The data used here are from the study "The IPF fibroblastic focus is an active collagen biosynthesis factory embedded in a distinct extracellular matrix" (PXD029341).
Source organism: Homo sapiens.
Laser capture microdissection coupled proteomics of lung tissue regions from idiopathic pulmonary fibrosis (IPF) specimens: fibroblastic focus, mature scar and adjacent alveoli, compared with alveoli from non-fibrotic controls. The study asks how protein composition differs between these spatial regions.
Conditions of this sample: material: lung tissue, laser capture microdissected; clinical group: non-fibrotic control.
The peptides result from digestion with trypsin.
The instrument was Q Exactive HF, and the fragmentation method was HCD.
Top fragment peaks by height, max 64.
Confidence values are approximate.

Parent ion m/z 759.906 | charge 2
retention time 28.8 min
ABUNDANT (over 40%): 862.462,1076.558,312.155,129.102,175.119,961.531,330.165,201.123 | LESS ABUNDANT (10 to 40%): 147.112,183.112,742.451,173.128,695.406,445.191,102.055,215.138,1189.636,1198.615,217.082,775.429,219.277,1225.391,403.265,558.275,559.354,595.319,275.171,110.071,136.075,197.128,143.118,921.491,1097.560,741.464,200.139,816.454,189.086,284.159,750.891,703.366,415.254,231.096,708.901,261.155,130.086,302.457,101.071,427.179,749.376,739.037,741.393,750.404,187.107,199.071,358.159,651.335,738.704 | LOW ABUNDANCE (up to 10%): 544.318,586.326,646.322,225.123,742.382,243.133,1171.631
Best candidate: LSEIDVSSEGVKGAK (prob. 99%)
Modifications: none | Formula: C64H111N17O25 | Calculated mass: 1517.7937 Da | Matched intensity: 65% | Cleavages seen: 12 of 14 | Source protein: EF-hand domain-containing protein D2 (EFHD2, Q96C19) | Location: 177-191 | Organism: Homo sapiens
Explained peaks: immonium E (102.055), y1-H2O+ (129.102), y1-NH3+ (130.086), y1+ (147.112), a2+ (173.128), b2-H2O+ (183.112), int(VS) (187.107), int(SE-CO) (189.086), int(SE-H2O) (199.071), y2-H2O+ (200.139), b2+ (201.123), int(EI-CO) (215.138), int(SE) (217.082), int(EI-H2O) (225.123), int(EI) (243.133), y3+ (275.171), b3-H2O+ (312.155), b3+ (330.165), int(EID) (358.159), y4+ (403.265), int(SEID) (445.191), b5+ (558.275), y6+ (559.354), y12++ (595.319), b13++ (651.335), y14++ (703.366), p-H2O++ (750.891), y8+ (775.429), y9+ (862.462), y10+ (961.531), y11+ (1076.558), y12-H2O+ (1171.631), y12+ (1189.636)